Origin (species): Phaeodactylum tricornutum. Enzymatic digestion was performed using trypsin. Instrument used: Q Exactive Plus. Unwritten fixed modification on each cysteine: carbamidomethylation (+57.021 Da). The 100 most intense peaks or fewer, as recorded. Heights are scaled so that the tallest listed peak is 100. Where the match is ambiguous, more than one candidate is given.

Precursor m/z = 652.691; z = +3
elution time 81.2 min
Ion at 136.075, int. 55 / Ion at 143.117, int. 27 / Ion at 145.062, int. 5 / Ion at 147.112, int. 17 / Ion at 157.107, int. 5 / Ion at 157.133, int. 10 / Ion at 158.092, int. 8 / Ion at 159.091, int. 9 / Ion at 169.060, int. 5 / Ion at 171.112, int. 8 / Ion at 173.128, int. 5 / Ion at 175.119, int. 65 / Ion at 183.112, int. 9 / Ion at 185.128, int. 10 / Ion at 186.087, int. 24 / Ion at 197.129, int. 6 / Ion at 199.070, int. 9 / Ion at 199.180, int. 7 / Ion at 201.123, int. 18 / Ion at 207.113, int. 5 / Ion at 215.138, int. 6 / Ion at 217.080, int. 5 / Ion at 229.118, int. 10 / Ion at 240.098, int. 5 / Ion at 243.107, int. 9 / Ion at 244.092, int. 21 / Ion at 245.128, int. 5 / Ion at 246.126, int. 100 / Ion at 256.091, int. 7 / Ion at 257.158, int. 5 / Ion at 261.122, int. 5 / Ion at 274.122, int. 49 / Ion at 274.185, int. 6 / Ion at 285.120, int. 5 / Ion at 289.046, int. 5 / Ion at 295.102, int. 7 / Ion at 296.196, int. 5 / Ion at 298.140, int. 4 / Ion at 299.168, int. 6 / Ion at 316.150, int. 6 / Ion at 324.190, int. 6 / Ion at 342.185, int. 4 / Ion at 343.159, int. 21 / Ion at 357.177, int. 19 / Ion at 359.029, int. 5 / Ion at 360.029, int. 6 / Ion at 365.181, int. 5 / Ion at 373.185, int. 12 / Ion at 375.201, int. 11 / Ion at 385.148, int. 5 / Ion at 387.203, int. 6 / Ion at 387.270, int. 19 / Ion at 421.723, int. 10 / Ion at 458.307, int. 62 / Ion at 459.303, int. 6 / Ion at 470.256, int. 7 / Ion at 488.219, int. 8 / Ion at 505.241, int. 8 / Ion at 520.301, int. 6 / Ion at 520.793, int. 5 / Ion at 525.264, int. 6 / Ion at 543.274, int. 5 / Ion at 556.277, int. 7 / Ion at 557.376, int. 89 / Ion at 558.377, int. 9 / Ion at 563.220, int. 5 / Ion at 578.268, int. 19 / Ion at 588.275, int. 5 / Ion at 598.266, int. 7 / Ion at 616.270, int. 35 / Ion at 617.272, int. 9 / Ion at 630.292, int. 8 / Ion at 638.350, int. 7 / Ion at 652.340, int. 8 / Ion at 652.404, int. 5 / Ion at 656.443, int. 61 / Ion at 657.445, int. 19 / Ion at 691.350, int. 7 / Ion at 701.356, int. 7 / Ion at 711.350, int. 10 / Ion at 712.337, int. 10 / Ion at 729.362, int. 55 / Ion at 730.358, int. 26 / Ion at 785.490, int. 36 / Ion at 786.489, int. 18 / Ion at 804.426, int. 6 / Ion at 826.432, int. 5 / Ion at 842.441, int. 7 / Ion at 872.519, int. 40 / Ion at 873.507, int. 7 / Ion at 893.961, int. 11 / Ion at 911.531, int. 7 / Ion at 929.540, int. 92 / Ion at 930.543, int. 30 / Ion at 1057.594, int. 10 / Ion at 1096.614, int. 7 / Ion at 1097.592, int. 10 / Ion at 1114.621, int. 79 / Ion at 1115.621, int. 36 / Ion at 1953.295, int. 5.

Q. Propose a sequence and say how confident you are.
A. CIVDQLLGQGSEVVALVR
Reliability: very strong, 99%

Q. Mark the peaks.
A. internal LG-CO 143.117 | internal GS 145.062 | y1-H2O 157.107 | internal AL-CO 157.133 | y1-NH3 158.092 | internal LG 171.112 | y1 175.119 | internal AL 185.128 | internal GQ 186.087 | internal SE-H2O 199.070 | internal EV-CO 201.123 | internal SE 217.080 | internal EV 229.118 | internal GQG 243.107 | internal DQ 244.092 | a2 246.126 | y2-NH3 257.158 | b2 274.122 | y2 274.185 | internal SEV-H2O 298.140 | internal SEV 316.150 | internal VDQ 343.159 | internal DQL 357.177 | b3 373.185 | y3 387.270 | y4 458.307 | internal DQLL 470.256 | b4 488.219 | y10-H2O²⁺ 520.301 | y10-NH3²⁺ 520.793 | y5 557.376 | y5 M+1 558.377 | b5-H2O 598.266 | b5 616.270 | b5 M+1 617.272 | y6 656.443 | y6 M+1 657.445 | b6-H2O 711.350 | b6-NH3 712.337 | b6 729.362 | y7 785.490 | y7 M+1 786.489 | b7 842.441 | y8 872.519 | y9-H2O 911.531 | y9 929.540 | y9 M+1 930.543 | y10 1057.594 | y11-H2O 1096.614 | y11-NH3 1097.592 | y11 1114.621 | y11 M+1 1115.621

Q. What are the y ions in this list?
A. y1, y2, y3, y4, y5, y6, y7, y8, y9, y10 and y11.

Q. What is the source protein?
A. NAD(P)-binding domain-containing protein (PHATRDRAFT_26382, B7FVE3), residues 58 to 75.

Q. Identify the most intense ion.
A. That's a2 at m/z 246.126, in other words the first 2 residues (CI), charge 1+, minus CO.

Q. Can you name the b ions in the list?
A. b2, b3, b4, b5, b6 and b7.